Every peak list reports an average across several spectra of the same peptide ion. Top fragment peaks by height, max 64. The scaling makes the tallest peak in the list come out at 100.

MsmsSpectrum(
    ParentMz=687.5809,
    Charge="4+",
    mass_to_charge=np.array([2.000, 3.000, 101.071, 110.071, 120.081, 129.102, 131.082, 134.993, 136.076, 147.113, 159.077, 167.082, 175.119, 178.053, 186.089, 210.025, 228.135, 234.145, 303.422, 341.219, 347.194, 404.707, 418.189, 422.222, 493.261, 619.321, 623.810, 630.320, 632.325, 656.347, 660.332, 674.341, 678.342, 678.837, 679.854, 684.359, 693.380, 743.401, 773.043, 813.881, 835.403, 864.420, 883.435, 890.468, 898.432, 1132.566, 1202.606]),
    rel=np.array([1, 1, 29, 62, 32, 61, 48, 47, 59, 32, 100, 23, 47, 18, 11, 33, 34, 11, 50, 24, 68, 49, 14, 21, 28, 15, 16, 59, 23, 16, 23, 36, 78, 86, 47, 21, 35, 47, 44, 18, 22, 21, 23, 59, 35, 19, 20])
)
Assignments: 101.071 Imm-Q | 110.071 Imm-H | 120.081 Imm-F | 129.102 y1-18 | 131.082 a2 | 136.076 Imm-Y | 147.113 y1 | 159.077 b2 | 186.089 int. GQ | 234.145 y2 | 418.189 b9-18^2+ | 422.222 y4 | 493.261 y5 | 623.810 y11^2+ | 630.320 y6 | 632.325 y17^3+ | 674.341 y12^2+ | 743.401 y7 | 773.043 y21^3+ | 890.468 y8 | 898.432 y16^2+ | 1132.566 y10
Candidate sequences:
1) TGSGQN(+0.98)GLHVGIYDTNNQFIHASTSK (prob. 98%)
Chemical formula: C117H179N35O42; Explained intensity: 51%; Cleavages seen: 14 of 25; Source protein: Probable endopeptidase NlpC (nlpC, P23898); Protein positions: 107-132; Species: Escherichia coli

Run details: Species of origin: Escherichia coli. The data were collected using HCD fragmentation.